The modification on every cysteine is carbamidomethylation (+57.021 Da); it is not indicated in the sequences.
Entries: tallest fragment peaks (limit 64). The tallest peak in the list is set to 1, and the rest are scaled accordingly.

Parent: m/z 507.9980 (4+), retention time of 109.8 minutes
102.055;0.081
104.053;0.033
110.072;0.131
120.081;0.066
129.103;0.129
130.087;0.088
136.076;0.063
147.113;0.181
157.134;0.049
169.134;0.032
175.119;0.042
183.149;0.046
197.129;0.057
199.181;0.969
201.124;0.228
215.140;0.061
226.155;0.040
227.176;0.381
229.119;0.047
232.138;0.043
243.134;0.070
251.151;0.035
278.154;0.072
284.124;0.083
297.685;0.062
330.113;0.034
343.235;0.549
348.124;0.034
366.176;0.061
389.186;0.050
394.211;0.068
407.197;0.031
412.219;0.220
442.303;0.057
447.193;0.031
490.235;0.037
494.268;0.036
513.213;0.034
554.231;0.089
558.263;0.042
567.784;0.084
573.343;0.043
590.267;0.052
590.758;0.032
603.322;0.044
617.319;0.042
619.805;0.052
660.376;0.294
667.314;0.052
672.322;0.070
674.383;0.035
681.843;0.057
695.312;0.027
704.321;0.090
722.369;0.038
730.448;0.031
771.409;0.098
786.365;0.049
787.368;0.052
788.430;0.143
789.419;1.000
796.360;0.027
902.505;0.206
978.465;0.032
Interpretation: KPGEPIDLHM[Oxidation]VEIM[Oxidation]EMK - near certain, 99%
Monoisotopic mass: 2027.9730 Da
Bonds covered: 12 of 16
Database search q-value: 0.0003
Annotation:
147.113	y1
278.154	y2
407.197	y3
554.231	y4
667.314	y5
796.360	y6
590.267	y9(2+)
704.321	y11(2+)
226.155	b2
412.219	b4
494.268	b9(2+)
567.784	b10(2+)
617.319	b11(2+)
681.843	b12(2+)
129.103	y1-H2O
130.087	y1-NH3
389.186	y3-H2O
490.235	y4-CH4SO
603.322	y5-CH4SO
978.465	y8-CH4SO
558.263	y9-CH4SO(2+)
672.322	y11-CH4SO(2+)
695.312	y11-H2O(2+)
394.211	b4-H2O
284.124	internal PGE
366.176	internal DLH
513.213	internal DLHM[Oxidation]
102.055	immonium E
104.053	immonium M
110.072	immonium H
Probable co-eluting peptide: LLESMVPVK/2 at m/z 508.30, with b2 227.176, y3 343.235, y4 442.303, y5 573.343, y6 660.376, y7 789.419, y8 902.505

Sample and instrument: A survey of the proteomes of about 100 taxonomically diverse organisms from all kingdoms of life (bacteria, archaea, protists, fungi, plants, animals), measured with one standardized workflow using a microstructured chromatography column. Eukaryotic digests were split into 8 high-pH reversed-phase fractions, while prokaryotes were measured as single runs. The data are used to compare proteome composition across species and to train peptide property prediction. Recorded for this sample: organism: Gallus gallus; fraction: high-pH fraction 7. Proteins were digested with trypsin. Peptides were fragmented with HCD and the spectra were recorded on Q Exactive.